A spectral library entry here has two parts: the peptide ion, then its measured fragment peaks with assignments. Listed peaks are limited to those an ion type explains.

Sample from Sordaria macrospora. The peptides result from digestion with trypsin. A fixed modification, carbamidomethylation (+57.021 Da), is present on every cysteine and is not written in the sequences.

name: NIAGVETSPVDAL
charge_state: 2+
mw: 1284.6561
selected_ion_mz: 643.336
peak_mz: [132.102,159.076,169.134,187.071,197.128,200.139,203.139,228.134,286.139,299.171,312.155,318.165,356.192,357.175,383.191,399.186,427.265,438.235,455.259,496.275,514.287,584.301,601.313,667.342,685.348,754.372,755.354,772.383,851.425]
rel_int: [47,23,22,40,20,100,41,65,4,22,86,9,27,4,23,13,18,10,18,4,34,12,5,5,10,24,5,14,4]
annotation: ["y1","internal-DA-CO","internal-PV-CO","internal-DA","internal-PV","a2","y2","b2","internal-GVE","b3","internal-PVD","y3","b4","internal-AGVE","internal-PVDA","internal-SPVD","a5","b5-NH3","b5","y5-H2O","y5","b6","y6","b7-H2O","b7","b8-H2O","b8-NH3","b8","b9-H2O"]
Est. probability: 99%

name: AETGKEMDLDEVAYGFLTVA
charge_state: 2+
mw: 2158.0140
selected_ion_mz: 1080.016
peak_mz: [173.128,186.124,189.123,197.129,201.087,201.123,205.097,215.139,221.092,229.117,235.108,245.077,287.171,290.170,292.129,318.180,344.145,344.195,362.208,368.161,415.184,419.229,487.249,616.294,747.329,862.360,975.445,1090.465,1219.513,1318.577,1371.593,1389.610,1535.652,1609.696]
rel_int: [25,7,13,13,11,31,14,11,5,8,11,13,6,9,13,10,11,23,5,15,7,11,8,20,30,20,17,31,74,81,16,100,8,10]
annotation: ["internal-TV-CO","internal-GK","y2","internal-LT-H2O","b2","internal-TV","internal-GF","internal-LT","internal-YG","internal-DL","internal-AY","internal-DE","internal-TGK","y3","internal-AYG","internal-GFL","internal-DLD","internal-FLT-H2O","internal-FLT","internal-YGF","internal-DEVA","internal-GFLT","b5","b6","b7","b8","b9","b10","b11","b12","b13-H2O","b13","b14-NH3","b15"]
Est. probability: 99%

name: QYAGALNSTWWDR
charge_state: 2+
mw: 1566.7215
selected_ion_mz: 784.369
peak_mz: [129.066,136.076,175.119,200.103,228.132,264.134,273.120,274.119,275.103,290.146,292.129,345.155,346.140,363.166,375.167,402.178,403.162,459.197,473.216,474.199,476.226,491.225,586.297,587.280,645.275,662.306,700.341,763.352,775.364,850.386,947.399,964.428,1060.481,1077.511,1131.521,1148.549,1205.568,1276.607,1375.612,1439.658]
rel_int: [2,7,27,2,1,39,2,20,8,8,19,8,28,17,2,6,49,3,9,23,16,4,2,5,2,18,3,18,46,37,12,79,8,61,2,21,69,100,3,8]
annotation: ["internal-AG","imm(Y)","y1","internal-AGA","internal-LN","a2","y2-NH3","b2-H2O","b2-NH3","y2","b2","b3-H2O","b3-NH3","b3","internal-STW","b4-H2O","b4-NH3","y3-NH3","b5-H2O","b5-NH3","y3","b5","b6-H2O","b6-NH3","y4-NH3","y4","b7-H2O","y5","precursor-H2O(2+)","y6","y7-NH3","y7","y8-NH3","y8","y9-NH3","y9","y10","y11","b12-H2O","y12"]
Est. probability: 99%

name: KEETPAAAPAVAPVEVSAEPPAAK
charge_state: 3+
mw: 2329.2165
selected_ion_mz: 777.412
peak_mz: [169.134,171.113,197.129,201.124,218.150,240.134,266.150,268.166,326.171,337.186,339.204,386.239,397.205,425.242,483.294,483.749,488.234,512.268,594.323,612.332,656.323,683.374,727.361,770.403,780.388,793.435,798.400,869.474,895.450,938.491,966.486,980.505,998.515,1065.559,1097.571,1118.578,1136.595,1194.635,1265.669]
rel_int: [19,3,14,2,3,8,3,10,27,5,7,6,3,10,100,2,4,2,5,11,2,14,13,48,6,2,53,28,9,2,39,2,30,25,3,2,72,62,4]
annotation: ["internal-PV-CO","internal-AV","internal-PV","y2-NH3","y2","b2-H2O","internal-PPA","internal-PAV","internal-PVE","internal-PPAA","internal-APAV","y4","internal-APVE","internal-PVEV","y5","b10(2+)","b4","internal-PVEVS","y6-H2O","y6","b6","y7","b7","y8","b8-H2O","y17-H2O(2+)","b8","y9","b9","a10","b10","y10-H2O","y10","b11","y11","b12-H2O","b12","y12","y13"]
Est. probability: 99%